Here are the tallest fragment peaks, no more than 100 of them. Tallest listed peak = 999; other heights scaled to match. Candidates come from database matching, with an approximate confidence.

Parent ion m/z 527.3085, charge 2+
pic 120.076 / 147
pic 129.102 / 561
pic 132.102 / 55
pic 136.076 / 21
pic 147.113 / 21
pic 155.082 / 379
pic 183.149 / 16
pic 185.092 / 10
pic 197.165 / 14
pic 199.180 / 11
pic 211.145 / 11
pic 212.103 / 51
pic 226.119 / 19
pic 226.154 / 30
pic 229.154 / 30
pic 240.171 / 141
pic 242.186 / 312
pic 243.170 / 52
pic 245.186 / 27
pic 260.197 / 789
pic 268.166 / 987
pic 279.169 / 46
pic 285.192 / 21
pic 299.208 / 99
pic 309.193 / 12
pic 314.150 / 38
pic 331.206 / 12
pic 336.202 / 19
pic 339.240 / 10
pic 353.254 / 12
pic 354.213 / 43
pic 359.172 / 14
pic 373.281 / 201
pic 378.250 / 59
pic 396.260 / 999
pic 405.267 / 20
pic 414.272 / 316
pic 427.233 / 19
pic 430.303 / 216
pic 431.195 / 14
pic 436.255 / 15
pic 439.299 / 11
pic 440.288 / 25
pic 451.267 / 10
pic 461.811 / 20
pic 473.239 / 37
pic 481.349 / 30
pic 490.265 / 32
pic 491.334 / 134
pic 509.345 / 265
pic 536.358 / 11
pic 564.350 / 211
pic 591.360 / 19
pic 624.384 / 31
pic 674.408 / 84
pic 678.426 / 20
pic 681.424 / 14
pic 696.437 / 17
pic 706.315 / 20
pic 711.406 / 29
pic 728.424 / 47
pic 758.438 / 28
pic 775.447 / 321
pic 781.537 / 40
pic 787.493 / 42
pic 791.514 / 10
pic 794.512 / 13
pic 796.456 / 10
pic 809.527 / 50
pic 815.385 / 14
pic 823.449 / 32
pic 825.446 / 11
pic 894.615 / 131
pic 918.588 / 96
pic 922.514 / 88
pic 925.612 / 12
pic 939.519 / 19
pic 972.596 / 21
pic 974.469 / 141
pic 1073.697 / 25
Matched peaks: 132.102 is y1, 226.154 is b2, 279.169 is y2, 331.206 is b6²⁺, 336.202 is b3-H2O, 354.213 is b3, 451.267 is b4, 473.239 is y4-NH3, 490.265 is y4, 536.358 is a5, 564.350 is b5, 775.447 is b7, 922.514 is b8
Call: KPQPIPNFL
Confidence: 0.90
Mods: none; Molecular formula: C51H80N12O12; Error: +0.6 ppm; Backbone bonds with an ion: 7 of 8; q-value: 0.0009; Species: Homo sapiens; Measured neutral mass: 1052.602 Da

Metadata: The sample originates from Homo sapiens. Sample conditions: strain: C1R.B*07:02; material: B-lymphoblastoid cells; genotype: transfected with HLA-B*07:02; treatment: uninfected; extract: HLA class I peptides immunopurified with W6/32 antibody; fraction: pool 4. Protease digestion: not performed. The spectra were recorded on Q Exactive.